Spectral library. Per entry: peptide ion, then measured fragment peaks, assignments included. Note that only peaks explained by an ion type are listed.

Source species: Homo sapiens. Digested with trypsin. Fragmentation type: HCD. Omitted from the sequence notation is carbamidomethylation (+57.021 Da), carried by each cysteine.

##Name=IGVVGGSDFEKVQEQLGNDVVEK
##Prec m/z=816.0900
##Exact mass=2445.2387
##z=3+
101.0714 [14] [imm. Q]
120.0810 [62] [imm. F]
129.1024 [100] [y1-H2O]
130.0865 [20] [y1-NH3]
143.1176 [11] [a2]
147.1128 [35] [y1]
157.0973 [15] [int. GV]
171.1127 [62] [b2]
171.1493 [21] [int. VV-CO]
199.1446 [10] [int. VV]
202.0827 [9] [int. GGS]
228.1334 [14] [int. VQ]
230.0782 [10] [int. ND]
242.1499 [11] [int. QL]
256.1651 [10] [int. GVV]
258.1450 [41] [y2-H2O]
270.1810 [80] [b3]
276.1552 [22] [y2]
287.0984 [10] [int. GND]
317.1072 [11] [int. GGSD]
375.2240 [30] [y3]
386.1666 [9] [int. QEQ]
400.1815 [8] [int. LGND]
760.3820 [41] [y7]
873.4643 [24] [y8]
984.5046 [15] [y9-NH3]
1001.5248 [10] [y9]
1039.4967 [17] [y19^2]
1130.5741 [14] [y10]
1241.5985 [16] [y11-NH3]
1258.6320 [17] [y11]
1357.6902 [12] [y12]
Confidence: very high, 99%

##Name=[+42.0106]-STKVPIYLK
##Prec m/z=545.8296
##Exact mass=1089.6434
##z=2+
102.0553 [7] [a1]
129.1021 [100] [y1-H2O]
130.0861 [27] [y1-NH3]
136.0755 [33] [imm. Y]
147.1125 [34] [y1]
203.1017 [4] [a2]
213.0862 [5] [b2-H2O]
242.1852 [3] [y2-H2O]
260.1963 [13] [y2]
341.1812 [7] [b3-H2O]
359.1924 [5] [b3]
374.2065 [29] [int. PIY]
423.2589 [18] [y3]
440.2507 [13] [b4-H2O]
458.2600 [20] [b4]
473.2750 [4] [int. VPIY]
487.2914 [9] [int. PIYL]
555.3142 [4] [b5]
633.3952 [32] [y5]
668.3970 [8] [b6]
Confidence: very high, 99%

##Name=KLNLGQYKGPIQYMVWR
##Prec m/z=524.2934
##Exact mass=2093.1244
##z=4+
127.0879 [6] [int. GP-CO]
136.0769 [57] [imm. Y]
155.0827 [9] [int. GP]
158.0935 [4] [y1-NH3]
159.0930 [5] [imm. W]
175.1205 [21] [y1]
228.1365 [5] [int. LN]
267.1185 [7] [int. YM-CO]
268.1676 [4] [int. GPI]
295.1130 [5] [int. YM]
339.2052 [6] [b3-NH3]
344.1741 [13] [y2-NH3]
356.2317 [10] [b3]
361.2010 [37] [y2]
396.2670 [10] [int. KGPI]
441.3199 [4] [a4]
443.2450 [4] [y3-NH3]
452.2908 [4] [b4-NH3]
460.2706 [91] [y3]
469.3173 [12] [b4]
492.7892 [8] [b9-H2O^2]
493.2845 [7] [b9-NH3^2]
501.7944 [38] [b9^2]
526.3409 [6] [b5]
550.3217 [18] [b10^2]
591.3120 [72] [y4]
598.3528 [7] [b11-NH3^2]
606.8640 [31] [b11^2]
637.3738 [4] [b6-NH3]
654.3991 [13] [b6]
662.3840 [10] [b12-NH3^2]
670.8937 [17] [b12^2]
743.9092 [4] [b13-NH3^2]
752.4271 [7] [b13^2]
752.9283 [7] [b13^2 13C]
754.3762 [100] [y5]
789.4721 [4] [a7]
800.4356 [3] [b7-NH3]
817.4620 [17] [b7]
865.4092 [14] [y6-NH3]
882.4344 [7] [y6]
945.5624 [8] [b8]
Confidence: very high, 99%

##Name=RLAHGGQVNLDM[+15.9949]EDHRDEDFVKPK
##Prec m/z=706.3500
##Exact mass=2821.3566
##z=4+
110.0717 [21] [imm. H]
129.1026 [64] [y1-H2O]
226.1552 [34] [y2-H2O]
244.1659 [100] [y2]
296.6696 [20] [b6^2]
341.2301 [18] [b3]
410.2337 [33] [b8^2]
467.2548 [62] [b9^2]
478.2892 [37] [b4]
523.7969 [21] [b10^2]
581.3120 [18] [b11^2]
592.3329 [23] [b6]
618.3964 [18] [y5]
635.8317 [64] [y10^2]
690.3486 [19] [parent-CH4SO^4]
690.5974 [34] [parent-CH4SO^4 13C]
690.8495 [28] [parent-CH4SO^4 13C2]
701.8467 [16] [parent-H2O^4]
702.0946 [38] [parent-NH3^4]
702.3438 [50] [parent-NH3^4 13C]
720.3936 [33] [b7]
735.6642 [28] [b19^3]
776.8622 [18] [b14^2]
784.6924 [17] [b20^3]
888.8975 [20] [y14^2]
970.4626 [16] [y16-CH4SO^2]
1002.4647 [27] [y16^2]
Confidence: very high, 99%

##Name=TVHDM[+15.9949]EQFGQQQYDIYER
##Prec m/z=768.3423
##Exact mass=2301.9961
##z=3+
101.0715 [47] [imm. Q]
102.0554 [21] [imm. E]
110.0715 [48] [imm. H]
120.0809 [76] [imm. F]
136.0757 [95] [imm. Y]
158.0922 [10] [y1-NH3]
173.1283 [23] [a2]
175.1190 [76] [y1]
186.0875 [25] [int. GQ]
201.1235 [22] [b2]
253.0941 [12] [int. HD]
257.1244 [15] [int. QQ]
304.1613 [20] [y2]
333.1558 [11] [int. QFG]
338.1817 [24] [b3]
450.2004 [12] [y3-NH3]
453.2090 [17] [b4]
467.2242 [50] [y3]
548.7582 [11] [y8-H2O^2]
580.3097 [70] [y4]
600.2420 [13] [b5]
695.3360 [63] [y5]
729.2852 [23] [b6]
793.3480 [14] [b7-CH4SO]
857.3456 [53] [b7]
858.3965 [100] [y6]
940.4205 [10] [b8-CH4SO]
968.4410 [12] [y7-H2O]
969.4341 [22] [y7-NH3]
976.4165 [10] [a8]
986.4589 [53] [y7]
1004.4125 [24] [b8]
1061.4264 [15] [b9]
1097.4926 [32] [y8-NH3]
1114.5116 [33] [y8]
1189.5016 [10] [b10]
1299.5981 [11] [y10]
Confidence: very high, 99%

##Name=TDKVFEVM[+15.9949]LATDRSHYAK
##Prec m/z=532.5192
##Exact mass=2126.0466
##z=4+
102.0552 [12] [imm. E]
110.0716 [22] [imm. H]
120.0810 [59] [imm. F]
129.1023 [100] [y1-H2O]
130.0863 [22] [y1-NH3]
136.0757 [47] [imm. Y]
147.1127 [28] [y1]
189.0867 [6] [a2]
200.1394 [5] [y2-H2O]
201.1232 [7] [y2-NH3]
217.0818 [6] [b2]
218.1500 [13] [y2]
381.2138 [11] [y3]
426.2366 [8] [b4-H2O]
444.2451 [6] [b4]
489.2460 [5] [y8^2]
524.7612 [10] [y9^2]
581.3058 [16] [y10^2]
622.8206 [9] [y11-CH4SO^2]
654.8263 [6] [y11^2]
720.3556 [12] [b6]
819.4258 [8] [b7]
1048.5186 [5] [y9]
Confidence: very high, 99%